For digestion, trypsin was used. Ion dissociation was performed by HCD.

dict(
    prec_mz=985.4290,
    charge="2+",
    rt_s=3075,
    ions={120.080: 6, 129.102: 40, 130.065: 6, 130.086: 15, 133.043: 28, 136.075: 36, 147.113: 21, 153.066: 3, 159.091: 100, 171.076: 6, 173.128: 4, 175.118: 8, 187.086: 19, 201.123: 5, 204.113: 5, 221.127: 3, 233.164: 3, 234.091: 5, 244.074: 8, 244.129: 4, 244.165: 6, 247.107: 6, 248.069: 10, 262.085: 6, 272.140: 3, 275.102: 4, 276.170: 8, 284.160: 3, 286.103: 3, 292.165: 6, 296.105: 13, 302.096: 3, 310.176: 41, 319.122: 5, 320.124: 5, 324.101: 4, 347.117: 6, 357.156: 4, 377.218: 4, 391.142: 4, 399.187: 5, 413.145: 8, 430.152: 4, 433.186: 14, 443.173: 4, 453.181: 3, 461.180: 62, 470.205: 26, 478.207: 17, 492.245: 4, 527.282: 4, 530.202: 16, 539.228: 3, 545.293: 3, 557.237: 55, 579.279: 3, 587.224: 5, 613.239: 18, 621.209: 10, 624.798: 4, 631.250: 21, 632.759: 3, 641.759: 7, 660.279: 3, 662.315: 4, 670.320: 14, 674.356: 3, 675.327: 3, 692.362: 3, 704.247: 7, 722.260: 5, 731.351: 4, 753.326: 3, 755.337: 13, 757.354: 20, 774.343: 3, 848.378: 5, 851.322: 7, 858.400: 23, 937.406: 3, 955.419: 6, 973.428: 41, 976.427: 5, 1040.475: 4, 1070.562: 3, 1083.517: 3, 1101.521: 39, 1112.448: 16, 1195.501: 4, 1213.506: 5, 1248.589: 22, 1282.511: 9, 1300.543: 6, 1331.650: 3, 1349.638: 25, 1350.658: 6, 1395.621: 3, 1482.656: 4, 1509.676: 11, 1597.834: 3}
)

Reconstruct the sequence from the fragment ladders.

Precursor at m/z 985.4290 and 2+, hence neutral mass 1968.843 Da.

y ions read from the C-terminal end; the starting point is water plus a proton (19.018):
y1 147.113: +128.095 = K
y2 310.176: +163.063 = Y
y3 470.205: +160.029 = C(+57.02)
y4 557.237: +87.032 = S
y5 670.320: +113.083 = L/I
y6 757.354: +87.034 = S
y7 858.400: +101.046 = T
y8 973.428: +115.028 = D
y9 1101.521: +128.093 = K
y10 1248.589: +147.068 = F
y11 1349.638: +101.049 = T
y12 1509.676: +160.038 = C(+57.02)
Going from the last y ion to the whole peptide (MH+): 460.17 = an unassigned stretch

From the N-terminus, the b series, with one proton (1.007) as its origin:
b? 275.102: +274.095 = an unassigned stretch
b? 461.180: +186.078 = W
b? 621.209: +160.029 = C(+57.02)
b? 722.260: +101.051 = T
b? 1112.448: +390.188 = an unassigned stretch
b? 1213.506: +101.058 = T

These singly charged ions give only part of the sequence: <gap 274.095>WC(cam)TFKDTSLSC(cam)YK. Read L as L or I.

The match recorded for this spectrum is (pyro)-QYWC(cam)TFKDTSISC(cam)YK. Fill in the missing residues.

Gap 274.095 -> (pyro)-QY (274.095)
Peptide mass: 1968.839 Da (calculated).

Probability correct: 0.99
Peak identities:
m/z 120.080: imm. F
m/z 129.102: y1-18
m/z 130.086: y1-17
m/z 133.043: imm. C(cam)
m/z 136.075: imm. Y
m/z 147.113: y1
m/z 159.091: imm. W
m/z 173.128: int SI-28
m/z 201.123: int SI
m/z 234.091: int C(cam)T-28
m/z 244.074: int C(cam)T-18
m/z 244.129: int KD
m/z 247.107: a2
m/z 248.069: int SC(cam)
m/z 262.085: int C(cam)T
m/z 275.102: b2
m/z 276.170: int FK
m/z 292.165: y2-18
m/z 296.105: int C(cam)Y-28
m/z 310.176: y2
m/z 319.122: int WC(cam)-28
m/z 324.101: int C(cam)Y
m/z 347.117: int WC(cam)
m/z 377.218: int TFK
m/z 433.186: a3
m/z 443.173: b3-18
m/z 453.181: y3-17
m/z 461.180: b3
m/z 470.205: y3
m/z 478.207: y8-18(2+)
m/z 492.245: int TFKD
m/z 539.228: y4-18
m/z 557.237: y4
m/z 621.209: b4
m/z 624.798: y10(2+)
m/z 641.759: b10-18(2+)
m/z 670.320: y5
m/z 675.327: y11(2+)
m/z 704.247: b5-18
m/z 722.260: b5
m/z 755.337: y12(2+)
m/z 757.354: y6
m/z 848.378: y13(2+)
m/z 851.322: b6-18
m/z 858.400: y7
m/z 955.419: y8-18
m/z 973.428: y8
m/z 976.427: p-18(2+)
m/z 1083.517: y9-18
m/z 1101.521: y9
m/z 1112.448: b8
m/z 1213.506: b9
m/z 1248.589: y10
m/z 1282.511: b10-18
m/z 1349.638: y11
m/z 1509.676: y12